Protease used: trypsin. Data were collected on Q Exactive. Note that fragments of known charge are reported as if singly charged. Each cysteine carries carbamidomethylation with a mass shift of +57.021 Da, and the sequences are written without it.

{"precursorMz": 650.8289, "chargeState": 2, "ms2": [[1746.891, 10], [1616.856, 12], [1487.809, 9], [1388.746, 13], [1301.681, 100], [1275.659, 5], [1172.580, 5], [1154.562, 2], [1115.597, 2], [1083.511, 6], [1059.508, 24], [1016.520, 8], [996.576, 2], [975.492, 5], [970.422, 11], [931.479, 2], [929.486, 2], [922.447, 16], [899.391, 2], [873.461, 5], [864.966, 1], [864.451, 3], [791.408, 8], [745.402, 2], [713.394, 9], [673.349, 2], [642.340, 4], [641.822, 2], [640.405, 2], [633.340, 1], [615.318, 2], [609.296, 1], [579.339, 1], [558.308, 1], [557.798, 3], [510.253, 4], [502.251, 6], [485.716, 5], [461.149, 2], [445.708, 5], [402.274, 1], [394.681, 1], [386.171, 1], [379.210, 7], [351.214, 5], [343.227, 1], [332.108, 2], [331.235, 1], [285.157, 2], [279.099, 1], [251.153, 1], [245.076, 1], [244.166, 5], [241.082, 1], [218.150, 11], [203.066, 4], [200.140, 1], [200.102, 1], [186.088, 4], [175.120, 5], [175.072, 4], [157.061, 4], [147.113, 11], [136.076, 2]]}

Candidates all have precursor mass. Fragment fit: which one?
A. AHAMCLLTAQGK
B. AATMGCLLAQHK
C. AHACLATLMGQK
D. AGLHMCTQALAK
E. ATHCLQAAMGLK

Choose D, AGLHMCTQALAK. b and y ions that find a matching peak: 3 for A, 3 for B, 3 for C, 17 for D and 3 for E.

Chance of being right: 99%
Explained peaks: y1 = 147.11, y2-H2O = 200.14, y2 = 218.15, y3 = 331.24, a4 = 351.21, b4 = 379.21, b7++ = 386.17, y4 = 402.27, b9++ = 485.72, b5 = 510.25, y11++ = 615.32, prec-H2O++ = 641.82, y7 = 791.41, b8 = 899.39, y8 = 922.45, b9 = 970.42, y9 = 1059.51, b10 = 1083.51, b11 = 1154.56, y10 = 1172.58